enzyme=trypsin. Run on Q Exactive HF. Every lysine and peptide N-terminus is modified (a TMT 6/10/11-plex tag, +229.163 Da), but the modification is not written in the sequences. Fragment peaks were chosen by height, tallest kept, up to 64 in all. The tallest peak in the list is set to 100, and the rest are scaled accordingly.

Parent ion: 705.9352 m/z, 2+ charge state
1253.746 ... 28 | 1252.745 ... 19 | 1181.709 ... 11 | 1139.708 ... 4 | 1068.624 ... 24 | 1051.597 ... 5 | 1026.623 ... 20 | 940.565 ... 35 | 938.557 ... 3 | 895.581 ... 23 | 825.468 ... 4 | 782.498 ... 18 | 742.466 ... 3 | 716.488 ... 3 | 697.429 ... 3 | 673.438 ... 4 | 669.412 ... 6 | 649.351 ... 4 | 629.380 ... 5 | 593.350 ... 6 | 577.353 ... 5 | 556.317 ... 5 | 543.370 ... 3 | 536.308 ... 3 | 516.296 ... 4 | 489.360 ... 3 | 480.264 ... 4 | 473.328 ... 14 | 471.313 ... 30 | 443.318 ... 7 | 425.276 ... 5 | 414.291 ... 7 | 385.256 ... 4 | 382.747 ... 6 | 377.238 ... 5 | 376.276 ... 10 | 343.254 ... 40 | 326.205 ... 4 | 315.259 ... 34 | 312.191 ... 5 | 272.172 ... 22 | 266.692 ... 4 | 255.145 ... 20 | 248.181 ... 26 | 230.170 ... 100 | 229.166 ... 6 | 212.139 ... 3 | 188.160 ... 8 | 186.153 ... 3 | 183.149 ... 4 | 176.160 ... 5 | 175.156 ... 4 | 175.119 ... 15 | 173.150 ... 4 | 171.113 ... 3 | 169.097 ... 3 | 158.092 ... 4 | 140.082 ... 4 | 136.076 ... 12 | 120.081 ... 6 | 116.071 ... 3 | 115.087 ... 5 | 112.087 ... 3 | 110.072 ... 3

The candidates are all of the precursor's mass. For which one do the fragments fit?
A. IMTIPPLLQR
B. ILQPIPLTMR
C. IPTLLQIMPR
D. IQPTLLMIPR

D, sequence IQPTLLMIPR. Compare the matched b and y ions: 3 for A, 3 for B, 7 for C and 15 for D.

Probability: 99%
Peak annotations:
ion	m/z
y(1) +R	175.119
y(2) +P	272.172
y(3) +I	385.256
y(4) +M	516.296
y(5) +L	629.380
y(6) +L	742.466
y(8) +PT	940.565
y(9) +Q	1068.624
b(1) +I	343.254
b(2) +Q	471.313
b(4) +PT	669.412
b(5) +L	782.498
b(6) +L	895.581
b(7) +M	1026.623
b(8) +I	1139.708
y(1)-NH3	158.092
y(2)-NH3	255.145
y(9)-NH3	1051.597
a(1)	315.259
a(2)	443.318
precursor-NH3++	697.429
internal-PTL	312.191
internal-PTLL	425.276
internal-PTLLM	556.317
imm R-NH3	112.087
cleaved tag	230.170